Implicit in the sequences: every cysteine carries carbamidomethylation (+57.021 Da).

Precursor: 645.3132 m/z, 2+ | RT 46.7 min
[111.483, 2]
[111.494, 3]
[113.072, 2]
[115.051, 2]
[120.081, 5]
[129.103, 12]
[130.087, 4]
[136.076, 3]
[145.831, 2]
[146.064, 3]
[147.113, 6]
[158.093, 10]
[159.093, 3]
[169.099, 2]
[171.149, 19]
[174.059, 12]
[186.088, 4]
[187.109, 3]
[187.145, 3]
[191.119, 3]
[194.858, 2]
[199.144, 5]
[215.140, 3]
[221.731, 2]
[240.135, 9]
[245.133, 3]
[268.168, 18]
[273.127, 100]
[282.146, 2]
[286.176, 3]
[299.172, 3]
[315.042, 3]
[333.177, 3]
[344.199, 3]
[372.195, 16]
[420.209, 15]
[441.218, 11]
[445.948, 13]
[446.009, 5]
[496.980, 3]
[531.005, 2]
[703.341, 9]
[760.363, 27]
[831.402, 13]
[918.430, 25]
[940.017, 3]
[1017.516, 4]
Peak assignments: y1 +K 147.113, y3 +GE 333.177, y4 +S 420.209, y6 +PW 703.341, y7 +G 760.363, y8 +A 831.402, y9 +S 918.430, b1 +(+42.01)-M 174.059, b2 +V 273.127, b3 +V 372.195, y1-H2O 129.103, y1-NH3 130.087, b4-H2O 441.218, a1 146.064, a2 245.133, a3 344.199, internal VS-H2O 169.099, internal VV-CO 171.149, internal VS 187.109, internal VV 199.144, internal VVS-H2O 268.168, internal VVS 286.176, W immonium 159.093
Suggested sequence: (+42.01)-MVVSAGPWSGEK - 99%
PTMs: acetylation on the N-terminus; Formula: C57H88N14O18S; Backbone bonds with an ion: 9 of 11; Neutral mass: 1288.612 Da; Stretches of unproven order: P7-W8, G10-E11

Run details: The analysed material came from Homo sapiens. Dissociation method: HCD.